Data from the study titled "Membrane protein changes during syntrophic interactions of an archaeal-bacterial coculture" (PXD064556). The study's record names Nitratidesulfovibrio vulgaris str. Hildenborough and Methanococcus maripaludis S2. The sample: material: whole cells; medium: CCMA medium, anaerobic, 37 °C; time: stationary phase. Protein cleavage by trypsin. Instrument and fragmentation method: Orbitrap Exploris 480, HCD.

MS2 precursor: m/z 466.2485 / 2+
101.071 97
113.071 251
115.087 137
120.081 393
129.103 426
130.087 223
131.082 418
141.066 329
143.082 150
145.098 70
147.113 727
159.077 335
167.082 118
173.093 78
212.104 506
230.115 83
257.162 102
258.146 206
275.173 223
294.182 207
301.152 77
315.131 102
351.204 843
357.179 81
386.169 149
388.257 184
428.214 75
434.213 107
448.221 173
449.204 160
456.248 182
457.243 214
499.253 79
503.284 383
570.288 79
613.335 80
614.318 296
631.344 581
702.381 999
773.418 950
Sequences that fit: {"GTAAQDIQK": "high"}
PTMs: none
Precursor mass error: +5.8 ppm
Intensity explained: 76%
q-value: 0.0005
Taxon: Nitratidesulfovibrio vulgaris
Measured neutral mass: 930.482 Da
Specificity: one end was not made by the enzyme
Residues whose order the peaks leave open: G1-T2
Assigned peaks: y6 = 702.38, y7 = 773.42, y1 = 147.11, y5 = 631.34, b3-H2O = 212.10, y1-H2O = 129.10, a2 = 131.08, y4 = 503.28, b2 = 159.08, b2-H2O = 141.07, y5-NH3 = 614.32, y1-NH3 = 130.09, y2 = 275.17, precursor-H2O^2 = 457.24, y2-NH3 = 258.15, y3 = 388.26, internal-AA = 143.08, internal-AAQD = 386.17, internal-AA-CO = 115.09, internal-AQD = 315.13, y2-H2O = 257.16, Q immonium = 101.07, b3 = 230.12, internal-QDI = 357.18, y5-H2O = 613.34, internal-TA = 173.09, b4 = 301.15, internal-AQDI = 428.21, internal-TA-CO = 145.10